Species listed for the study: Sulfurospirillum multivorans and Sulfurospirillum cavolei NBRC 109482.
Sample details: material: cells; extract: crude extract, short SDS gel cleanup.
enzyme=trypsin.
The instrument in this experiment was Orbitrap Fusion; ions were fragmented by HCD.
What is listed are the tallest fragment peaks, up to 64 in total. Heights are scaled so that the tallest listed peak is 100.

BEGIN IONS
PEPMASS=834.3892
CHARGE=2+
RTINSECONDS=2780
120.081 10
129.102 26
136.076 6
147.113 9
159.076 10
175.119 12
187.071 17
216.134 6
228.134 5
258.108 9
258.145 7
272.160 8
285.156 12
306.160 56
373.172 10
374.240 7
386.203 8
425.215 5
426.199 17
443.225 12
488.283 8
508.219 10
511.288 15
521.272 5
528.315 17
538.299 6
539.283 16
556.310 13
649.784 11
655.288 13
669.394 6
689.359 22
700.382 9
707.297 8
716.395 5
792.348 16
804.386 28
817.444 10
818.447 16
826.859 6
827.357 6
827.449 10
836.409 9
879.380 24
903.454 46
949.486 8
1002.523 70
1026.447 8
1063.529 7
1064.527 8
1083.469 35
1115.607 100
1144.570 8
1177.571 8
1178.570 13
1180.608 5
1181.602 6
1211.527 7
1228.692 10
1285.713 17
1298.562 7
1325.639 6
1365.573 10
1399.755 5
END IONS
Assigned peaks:
147.113 → y1
374.240 → y4
488.283 → y5
716.395 → y7
817.444 → y8
187.071 → b2
258.108 → b3
129.102 → y1-H2O
159.076 → a2
120.081 → Imm-F
Interpretation: GEASFNNMTDINGAVK - 90%
PTMs: none | Chemical formula: C69H110N20O26S | Calculated monoisotopic mass: 1666.7621 Da | Error: +1.1 ppm | Matched intensity: 12% | Cleavages seen: 7 of 15 | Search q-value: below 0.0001 | Observed mass: 1666.764 Da | Order taken from the database: G1-E2, S4-M8, D10-I11, G13-V15